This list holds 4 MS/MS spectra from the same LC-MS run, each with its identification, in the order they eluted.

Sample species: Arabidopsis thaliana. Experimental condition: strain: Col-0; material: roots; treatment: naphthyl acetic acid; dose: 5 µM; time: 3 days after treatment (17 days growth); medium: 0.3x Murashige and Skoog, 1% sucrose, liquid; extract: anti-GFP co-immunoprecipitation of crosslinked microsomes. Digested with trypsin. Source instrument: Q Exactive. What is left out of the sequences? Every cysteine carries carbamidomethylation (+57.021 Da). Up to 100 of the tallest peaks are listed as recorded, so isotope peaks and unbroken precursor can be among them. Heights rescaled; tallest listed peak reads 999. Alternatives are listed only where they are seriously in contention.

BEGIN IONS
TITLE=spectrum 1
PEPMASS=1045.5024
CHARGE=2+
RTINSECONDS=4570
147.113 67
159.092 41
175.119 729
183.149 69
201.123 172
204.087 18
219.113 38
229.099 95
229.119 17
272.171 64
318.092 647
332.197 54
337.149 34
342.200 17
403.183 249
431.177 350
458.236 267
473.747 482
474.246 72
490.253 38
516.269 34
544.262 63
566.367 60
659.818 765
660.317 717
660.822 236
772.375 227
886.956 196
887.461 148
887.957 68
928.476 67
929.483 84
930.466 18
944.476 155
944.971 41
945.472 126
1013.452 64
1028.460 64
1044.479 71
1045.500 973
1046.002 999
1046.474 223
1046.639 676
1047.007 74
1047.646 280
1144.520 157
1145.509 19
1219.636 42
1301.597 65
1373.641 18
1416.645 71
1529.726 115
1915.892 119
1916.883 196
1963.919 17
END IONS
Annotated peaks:
imm. W	159.09
y1	175.12
int. DI-CO	201.12
int. DI	229.12
b3	318.09
int. DIL	342.20
a4	403.18
b4	431.18
y4	458.24
a5	516.27
b5	544.26
y11²⁺	659.82
y11²⁺ 13C	660.32
y11²⁺ 13C2	660.82
b7	772.38
y15²⁺	886.96
y15²⁺ 13C	887.46
y15²⁺ 13C2	887.96
y8-H2O	928.48
y16²⁺	944.48
y16²⁺ 13C	944.97
parent²⁺	1045.50
parent²⁺ 13C	1046.00
b10	1144.52
y11-NH3	1301.60
y12-NH3	1416.65
y13-NH3	1529.73
b17	1915.89
b17 13C	1916.88
Ranked matches:
  SDDILLDAWDFQGRPADR	0.90

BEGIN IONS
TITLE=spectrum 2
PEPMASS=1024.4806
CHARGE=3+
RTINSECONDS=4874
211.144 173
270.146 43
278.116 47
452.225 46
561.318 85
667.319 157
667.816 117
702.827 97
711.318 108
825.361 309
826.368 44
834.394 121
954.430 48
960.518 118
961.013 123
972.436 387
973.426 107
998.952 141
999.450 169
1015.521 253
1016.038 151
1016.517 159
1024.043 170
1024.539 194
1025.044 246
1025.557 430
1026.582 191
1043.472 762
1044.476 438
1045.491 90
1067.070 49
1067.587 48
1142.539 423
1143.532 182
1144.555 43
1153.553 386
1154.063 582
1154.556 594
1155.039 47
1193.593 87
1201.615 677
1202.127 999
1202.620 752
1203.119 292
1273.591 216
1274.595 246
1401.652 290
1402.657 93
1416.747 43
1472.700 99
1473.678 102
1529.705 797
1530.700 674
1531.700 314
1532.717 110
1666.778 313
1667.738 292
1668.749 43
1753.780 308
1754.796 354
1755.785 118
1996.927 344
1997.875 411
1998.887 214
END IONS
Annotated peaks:
int. PL	211.14
b3-H2O	270.15
int. NY	278.12
y4	452.23
y6	711.32
y7	825.36
y7 13C	826.37
y8	972.44
y18²⁺	998.95
y18²⁺ 13C	999.45
y9	1043.47
y9 13C	1044.48
y10	1142.54
y10 13C	1143.53
y21-H2O²⁺	1144.56
y21²⁺	1153.55
y21²⁺ 13C	1154.06
y21²⁺ 13C2	1154.56
y11	1273.59
y11 13C	1274.60
y12	1401.65
y12 13C	1402.66
y13	1472.70
y14	1529.71
y14 13C	1530.70
y14 13C2	1531.70
y15	1666.78
y16	1753.78
y16 13C	1754.80
y16 13C2	1755.79
y18	1996.93
Ranked matches:
  VTSSNYNPLVGWSHGAQMVAFNMQGYGR	0.99

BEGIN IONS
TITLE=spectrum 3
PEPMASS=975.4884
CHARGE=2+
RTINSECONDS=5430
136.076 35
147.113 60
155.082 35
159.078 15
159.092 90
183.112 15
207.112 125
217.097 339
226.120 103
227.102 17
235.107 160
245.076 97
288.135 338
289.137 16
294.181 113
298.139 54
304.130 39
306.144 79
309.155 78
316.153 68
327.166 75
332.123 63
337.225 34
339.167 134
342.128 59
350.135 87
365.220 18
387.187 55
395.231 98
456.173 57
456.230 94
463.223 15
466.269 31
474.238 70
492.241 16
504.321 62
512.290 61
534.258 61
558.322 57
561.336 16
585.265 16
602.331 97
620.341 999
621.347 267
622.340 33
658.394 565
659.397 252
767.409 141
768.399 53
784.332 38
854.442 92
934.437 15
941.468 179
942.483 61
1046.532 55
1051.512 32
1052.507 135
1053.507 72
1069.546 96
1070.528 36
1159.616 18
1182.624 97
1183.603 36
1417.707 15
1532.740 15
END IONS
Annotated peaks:
y1	147.11
int. PG	155.08
int. SA	159.08
a2	207.11
b2-H2O	217.10
int. PGA	226.12
b2	235.11
b3-H2O	288.14
b3-H2O 13C	289.14
y2	294.18
int. LDS-H2O	298.14
b3	306.14
int. LDS	316.15
int. PGAT	327.17
int. DSF-H2O	332.12
int. DSF	350.14
int. SALD	387.19
y3	395.23
int. LDSF	463.22
y4	466.27
int. PGATF	474.24
b5	534.26
y6-H2O	602.33
y6	620.34
y6 13C	621.35
y7	767.41
y8	854.44
y9	941.47
y10-H2O	1051.51
y10-NH3	1052.51
y10-NH3 13C	1053.51
y10	1069.55
y11	1182.62
Ranked matches:
  FSALDSFIQSSFPGATFK	0.99

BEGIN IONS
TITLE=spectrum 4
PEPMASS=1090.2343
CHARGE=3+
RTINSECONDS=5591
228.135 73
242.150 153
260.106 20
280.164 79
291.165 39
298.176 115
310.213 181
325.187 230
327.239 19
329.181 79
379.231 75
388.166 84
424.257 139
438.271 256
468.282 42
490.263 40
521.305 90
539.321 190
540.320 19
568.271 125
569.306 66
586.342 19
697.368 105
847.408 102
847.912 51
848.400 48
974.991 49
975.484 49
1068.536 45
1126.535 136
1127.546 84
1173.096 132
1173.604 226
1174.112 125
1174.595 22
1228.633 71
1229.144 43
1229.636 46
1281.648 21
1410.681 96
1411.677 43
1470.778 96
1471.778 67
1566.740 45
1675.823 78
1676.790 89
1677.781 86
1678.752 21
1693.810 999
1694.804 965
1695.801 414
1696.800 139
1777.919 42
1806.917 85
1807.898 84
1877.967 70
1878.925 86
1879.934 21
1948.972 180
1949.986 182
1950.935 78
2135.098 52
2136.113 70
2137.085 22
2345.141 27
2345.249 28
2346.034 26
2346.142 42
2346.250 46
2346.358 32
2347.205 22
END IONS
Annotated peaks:
b2	228.14
int. IQ	242.15
int. QM	260.11
int. PIS-H2O	280.16
y3	291.17
int. PIS	298.18
int. LPV	310.21
b3	325.19
int. SVAA	329.18
int. QMQ	388.17
b4	424.26
int. PVIQ	438.27
int. PISVA	468.28
int. PISVAA	539.32
int. PISVAA 13C	540.32
y5	568.27
int. PVIQMQ	697.37
y15²⁺	847.41
y15²⁺ 13C	847.91
y18²⁺	974.99
y18²⁺ 13C	975.48
y22²⁺	1173.10
y22²⁺ 13C	1173.60
y22²⁺ 13C2	1174.11
y23-NH3²⁺	1228.63
y23-NH3²⁺ 13C	1229.14
y23-NH3²⁺ 13C2	1229.64
y11	1281.65
y12	1410.68
y12 13C	1411.68
y15-H2O	1675.82
y15-NH3	1676.79
y15-NH3 13C	1677.78
y15	1693.81
y15 13C	1694.80
y15 13C2	1695.80
y15 13C3	1696.80
y16	1806.92
y17	1877.97
y18	1948.97
y18 13C	1949.99
y20	2135.10
y20 13C	2136.11
y22	2345.25
y22 13C	2346.25
Ranked matches:
  NLPVIQMQPISVAAIPADELRDITDNYGSK	0.90